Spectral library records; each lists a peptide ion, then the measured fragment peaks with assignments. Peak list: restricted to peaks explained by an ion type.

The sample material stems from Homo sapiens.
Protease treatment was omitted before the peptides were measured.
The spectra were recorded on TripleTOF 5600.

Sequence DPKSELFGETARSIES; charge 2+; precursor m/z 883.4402
195.084 0.131 b2-H2O
217.080 0.131 y2-H2O
429.218 0.111 b8-NH3^2
574.276 0.104 y5-NH3
652.324 0.130 b6-H2O
662.347 0.140 y6
670.349 0.171 b6
763.388 0.279 y7
817.416 0.157 b7
892.455 0.103 y8
949.469 0.587 y9
1078.518 0.237 y10-H2O
1096.524 0.675 y10
1209.627 0.515 y11
1320.671 0.206 y12-H2O
1338.676 0.319 y12
1425.701 1.000 y13
1553.798 0.134 y14
1650.838 0.861 y15
1765.871 0.299 p
Certainty: 99%